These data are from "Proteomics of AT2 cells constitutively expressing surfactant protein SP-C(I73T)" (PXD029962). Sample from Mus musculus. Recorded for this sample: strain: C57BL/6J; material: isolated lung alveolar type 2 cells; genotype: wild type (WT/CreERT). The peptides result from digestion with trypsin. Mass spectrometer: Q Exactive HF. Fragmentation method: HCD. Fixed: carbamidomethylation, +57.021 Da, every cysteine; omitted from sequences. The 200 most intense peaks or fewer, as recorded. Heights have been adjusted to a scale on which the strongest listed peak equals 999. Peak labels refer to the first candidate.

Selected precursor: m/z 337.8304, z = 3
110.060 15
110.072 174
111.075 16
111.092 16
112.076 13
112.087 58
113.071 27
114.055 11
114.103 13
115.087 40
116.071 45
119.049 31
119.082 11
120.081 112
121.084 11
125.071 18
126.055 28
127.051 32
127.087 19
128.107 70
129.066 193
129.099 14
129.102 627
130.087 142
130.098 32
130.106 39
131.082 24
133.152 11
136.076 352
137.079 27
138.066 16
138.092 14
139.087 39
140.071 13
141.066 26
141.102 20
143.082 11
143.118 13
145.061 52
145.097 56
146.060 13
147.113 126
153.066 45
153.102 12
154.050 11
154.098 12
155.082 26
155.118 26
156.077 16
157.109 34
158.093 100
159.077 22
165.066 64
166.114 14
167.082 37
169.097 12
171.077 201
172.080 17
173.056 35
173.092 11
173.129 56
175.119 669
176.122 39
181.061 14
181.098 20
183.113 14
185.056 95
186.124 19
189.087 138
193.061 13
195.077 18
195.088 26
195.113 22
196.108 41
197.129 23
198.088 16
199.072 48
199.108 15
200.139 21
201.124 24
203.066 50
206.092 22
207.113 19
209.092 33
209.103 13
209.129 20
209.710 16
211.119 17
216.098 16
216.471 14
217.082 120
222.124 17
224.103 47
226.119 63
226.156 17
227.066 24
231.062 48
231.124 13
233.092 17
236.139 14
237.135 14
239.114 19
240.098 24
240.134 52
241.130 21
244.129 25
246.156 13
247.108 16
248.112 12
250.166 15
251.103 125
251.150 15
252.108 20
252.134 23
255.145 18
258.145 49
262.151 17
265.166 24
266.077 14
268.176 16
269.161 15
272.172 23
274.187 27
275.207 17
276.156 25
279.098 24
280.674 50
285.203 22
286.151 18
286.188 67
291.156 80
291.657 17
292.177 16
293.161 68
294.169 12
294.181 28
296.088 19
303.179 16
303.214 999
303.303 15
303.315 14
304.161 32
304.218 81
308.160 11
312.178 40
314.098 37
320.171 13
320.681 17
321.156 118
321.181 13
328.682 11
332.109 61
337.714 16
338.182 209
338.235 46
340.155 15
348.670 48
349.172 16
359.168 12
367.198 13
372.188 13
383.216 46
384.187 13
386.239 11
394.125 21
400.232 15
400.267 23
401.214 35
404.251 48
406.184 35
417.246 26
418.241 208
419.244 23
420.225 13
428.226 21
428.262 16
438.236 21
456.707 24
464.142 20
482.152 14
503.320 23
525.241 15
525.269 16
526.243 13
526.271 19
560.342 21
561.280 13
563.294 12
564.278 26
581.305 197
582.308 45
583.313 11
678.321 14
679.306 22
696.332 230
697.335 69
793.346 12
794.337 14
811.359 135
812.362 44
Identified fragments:
- 175.119: y1 +R
- 303.214: y2 +K
- 418.241: y3 +D
- 581.305: y4 +Y
- 291.156: y4++
- 696.332: y5 +D
- 348.670: y5++
- 811.359: y6 +D
- 406.184: y6++
- 456.707: y7++ +T
- 201.124: b2 +VT
- 157.109: y1-H2O
- 158.093: y1-NH3
- 285.203: y2-H2O
- 286.188: y2-NH3
- 400.232: y3-H2O
- 401.214: y3-NH3
- 563.294: y4-H2O
- 564.278: y4-NH3
- 678.321: y5-H2O
- 679.306: y5-NH3
- 340.155: y5-NH3++
- 793.346: y6-H2O
- 794.337: y6-NH3
- 183.113: b2-H2O
- 173.129: a2
- 189.087: int. TD-CO
- 199.072: int. TD-H2O
- 203.066: int. DD-CO
- 217.082: int. TD
- 231.062: int. DD
- 244.129: int. DK
- 251.103: int. DY-CO
- 279.098: int. DY
- 314.098: int. TDD-H2O
- 332.109: int. TDD
- 394.125: int. DDY
- 112.087: imm(R-NH3)
- 136.076: imm(Y)
- 137.079: imm(Y) iso1
- 176.122: y1 iso1
- 252.108: int. DY-CO iso1
- 291.657: y4++ iso1
- 349.172: y5++ iso1
- 419.244: y3 iso1
- 582.308: y4 iso1
- 583.313: y4 iso2
- 697.335: y5 iso1
- 812.362: y6 iso1
Candidates, best first:
- VTDDYDKR [high, 99%]
Chemical formula: C42H66N12O17
Calculated mass: 1010.4669 Da
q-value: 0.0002
Protein: Dynein axonemal heavy chain 5 (Dnah5, Q8VHE6)
Position in protein: 4252-4259
Taxon: Mus musculus
Neutral mass: 1010.469 Da
Residues the ladder does not order: none